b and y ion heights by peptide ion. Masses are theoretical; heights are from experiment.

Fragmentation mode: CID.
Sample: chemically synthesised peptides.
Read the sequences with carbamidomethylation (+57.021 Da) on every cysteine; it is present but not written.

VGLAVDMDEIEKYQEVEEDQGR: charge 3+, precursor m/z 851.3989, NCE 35
832.380,100 [y7] 1106.489,75 [y18^2] 1142.008,61 [y19^2] 733.311,57 [y6] 626.776,52 [y10^2] 1056.955,52 [y17^2]
796.387,45 [b14^2] 910.443,36 [b16^2] 755.344,34 [y12^2] 961.422,31 [y8] 604.269,30 [y5] 999.441,28 [y16^2]
1039.485,25 [b18^2] 1252.544,25 [y10] 860.909,24 [b15^2] 974.964,24 [b17^2] 1089.481,22 [y9] 1172.550,22 [b11]
1189.539,21 [b21^2] 690.823,19 [y11^2] 732.358,19 [b13^2] 811.886,19 [y13^2] 933.921,19 [y15^2] 1227.060,18 [y21^2]
930.424,15 [b9] 801.381,13 [b8] 1043.508,13 [b10] 1161.028,13 [b20^2] 341.218,12 [b4] 475.226,12 [y4]
686.354,12 [b7] 876.408,12 [y14^2] 1096.999,12 [b19^2] 1198.550,12 [y20^2] 440.287,10 [b5] 360.199,9 [y3]
555.314,9 [b6] 1463.709,9 [b13] 545.244,7 [y9^2] 650.826,7 [b12^2] 1300.645,7 [b12] 367.159,4 [y6^2]
270.181,3 [b3] 416.693,3 [y7^2] 1380.639,3 [y11]

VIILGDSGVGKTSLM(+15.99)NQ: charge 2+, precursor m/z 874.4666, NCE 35
894.435,100 [y8] 854.498,72 [b9] 801.432,47 [b16^2] 768.390,45 [y15^2] 711.848,44 [y14^2] 1309.605,41 [y13]
1340.778,40 [b14] 709.319,38 [y6] 1039.615,38 [b11] 1140.662,35 [b12] 1487.814,32 [b15] 1050.525,31 [y10]
837.413,27 [y7] 1137.557,24 [y11] 408.155,21 [y3] 1227.694,19 [b13] 911.520,18 [b10] 744.411,17 [b15^2]
993.503,17 [y9] 698.408,16 [b7] 755.430,16 [b8] 608.271,15 [y5] 326.244,13 [b3] 611.376,13 [b6]
439.328,12 [b4] 1252.584,12 [y12] 521.239,11 [y4] 1422.689,9 [y14] 261.119,7 [y2] 496.349,6 [b5]
569.282,5 [y11^2] 1601.857,4 [b16] 655.306,3 [y13^2] 824.932,3 [y16^2] 670.893,2 [b14^2] 1535.773,2 [y15]
497.255,1 [y9^2] 626.796,1 [y12^2]

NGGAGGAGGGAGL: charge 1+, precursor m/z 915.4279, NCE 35
727.312,100 [b11] 616.305,82 [y9] 801.385,75 [y12] 784.333,46 [b12] 744.363,38 [y11] 559.283,28 [y8]
687.342,27 [y10] 431.225,22 [y6] 485.210,22 [b7] 502.262,20 [y7] 542.232,18 [b8] 656.275,16 [b10]
599.253,11 [b9] 357.152,5 [b5] 374.203,5 [y5] 414.173,4 [b6] 300.130,3 [b4] 317.182,3 [y4]
260.160,2 [y3]

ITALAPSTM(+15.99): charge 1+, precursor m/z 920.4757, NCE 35
451.186,100 [y4] 522.223,19 [y5] 755.430,10 [b8] 635.307,6 [y6] 706.344,6 [y7] 470.297,3 [b5]
267.101,2 [y2] 654.382,2 [b7]

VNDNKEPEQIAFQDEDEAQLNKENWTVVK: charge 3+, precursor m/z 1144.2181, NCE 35
1366.164,100 [y23^2] 1430.685,25 [y24^2] 1132.545,20 [y19^2] 700.326,17 [b6] 1358.743,16 [y11] 901.950,11 [y15^2]
1097.027,11 [y18^2] 779.915,9 [y13^2] 1117.600,9 [y9] 1189.087,7 [y20^2] 1230.684,7 [y10] 875.462,5 [y7]
959.463,5 [y16^2] 1023.492,5 [y17^2] 1167.564,5 [b10] 1253.116,5 [y21^2] 1494.733,5 [y25^2] 715.394,4 [y12^2]
746.420,4 [y6] 1003.557,4 [y8] 1238.601,4 [b11] 1429.780,4 [y12] 1628.755,4 [b14] 571.283,3 [b5]
837.428,3 [y14^2] 926.421,3 [b8] 1054.480,3 [b9] 1100.985,3 [b19^2] 1385.670,3 [b12] 1558.822,3 [y13]
1642.771,3 [b28^2] 446.297,2 [y4] 584.286,2 [b10^2] 632.377,2 [y5] 1036.956,2 [b18^2] 1214.549,2 [b21^2]
1317.638,2 [y22^2] 1343.117,2 [b23^2] 1400.139,2 [b24^2] 1513.728,2 [b13] 1543.702,2 [b26^2] 1673.849,2 [y14]
1802.892,2 [y15] 1872.825,2 [b16] 443.188,1 [b4] 679.875,1 [y11^2] 797.379,1 [b7] 814.881,1 [b14^2]
1001.437,1 [b17^2] 1551.754,1 [y26^2]

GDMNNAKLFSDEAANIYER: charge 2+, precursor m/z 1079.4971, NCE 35
993.473,100 [y17^2] 1314.596,73 [y11] 1427.680,63 [y12] 1167.528,51 [y10] 965.469,46 [y8] 844.398,23 [b8]
836.426,21 [y7] 1193.526,18 [b11] 991.467,16 [b9] 1555.775,16 [y13] 765.389,14 [y6] 694.352,13 [y5]
467.225,11 [y3] 992.441,11 [b18^2] 603.219,8 [b6] 778.391,7 [y13^2] 927.953,7 [y16^2] 580.309,6 [y4]
1626.812,6 [y14] 1691.769,5 [b16] 731.314,4 [b7] 846.388,4 [b16^2] 1322.568,4 [b12] 1393.605,4 [b13]
714.344,3 [y12^2] 870.931,3 [y15^2] 1464.642,3 [b14] 532.182,2 [b5] 697.306,2 [b13^2] 1578.685,2 [b15]
1983.875,2 [b18] 1985.939,2 [y17] 813.910,1 [y14^2] 1854.833,1 [b17]

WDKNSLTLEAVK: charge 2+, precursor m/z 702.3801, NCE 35
974.552,100 [y9] 551.827,75 [y10^2] 860.509,49 [y8] 660.393,33 [y6] 609.340,32 [y11^2] 544.251,24 [b4]
773.477,23 [y7] 1257.647,17 [b11] 1102.647,15 [y10] 317.218,12 [y3] 559.345,12 [y5] 744.367,12 [b6]
446.261,10 [y4] 958.499,10 [b8] 1087.542,10 [b9] 579.793,9 [b10^2] 1158.579,9 [b10] 430.208,7 [b3]
845.415,7 [b7] 1217.674,6 [y11] 631.283,5 [b5] 246.181,4 [y2] 302.114,4 [b2] 629.327,3 [b11^2]
330.700,1 [y6^2] 487.779,1 [y9^2]

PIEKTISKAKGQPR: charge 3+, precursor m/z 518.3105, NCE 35
671.894,100 [y12^2] 457.252,40 [y4] 728.436,40 [y13^2] 543.325,23 [y10^2] 607.372,23 [y11^2] 656.384,23 [y6]
585.347,19 [y5] 484.792,15 [b9^2] 548.840,15 [b10^2] 211.144,10 [b2] 436.259,10 [y8^2] 492.801,10 [y9^2]
328.696,8 [y6^2] 340.187,8 [b3] 449.274,8 [b8^2] 641.380,8 [b12^2] 272.172,6 [y2] 784.479,6 [y7]
871.511,6 [y8] 468.282,5 [b4] 175.119,3 [y1] 392.743,3 [y7^2] 400.230,3 [y3] 569.329,3 [b5]
577.351,3 [b11^2] 682.413,3 [b6] 689.906,3 [b13^2] 769.445,3 [b7] 897.540,3 [b8] 293.177,2 [y5^2]
968.578,2 [b9] 984.595,2 [y9]

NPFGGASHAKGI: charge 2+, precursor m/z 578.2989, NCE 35
512.752,100 [b11^2] 521.277,78 [y11^2] 484.241,73 [b10^2] 473.214,69 [b5] 797.426,51 [y9] 839.379,22 [b9]
359.171,18 [b3] 740.405,18 [y8] 944.495,16 [y10] 317.218,14 [y3] 342.195,14 [y7^2] 525.314,12 [y5]
612.346,12 [y6] 399.217,10 [y9^2] 388.255,8 [y4] 416.193,8 [b4] 420.193,8 [b9^2] 631.283,8 [b7]
768.342,8 [b8] 212.103,6 [b2] 544.251,6 [b6] 1024.496,6 [b11] 683.383,5 [y7] 189.123,4 [y2]
384.675,4 [b8^2] 967.474,3 [b10] 370.706,1 [y8^2]

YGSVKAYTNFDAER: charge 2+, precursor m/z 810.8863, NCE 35
1086.485,100 [y9] 1015.448,72 [y8] 852.385,32 [y7] 607.794,25 [y10^2] 1214.580,25 [y10] 751.337,18 [y6]
606.325,17 [b6] 375.199,13 [y3] 1246.574,13 [b11] 700.844,12 [y12^2] 769.388,12 [b7] 657.328,10 [y11^2]
637.294,8 [y5] 308.124,6 [b3] 407.193,5 [b4] 729.355,5 [y13^2] 870.436,5 [b8] 1446.654,5 [b13]
490.226,4 [y4] 535.287,4 [b5] 723.830,3 [b13^2] 984.479,3 [b9] 1131.547,3 [b10] 623.791,2 [b11^2]
659.309,2 [b12^2] 1317.611,2 [b12] 304.162,1 [y2]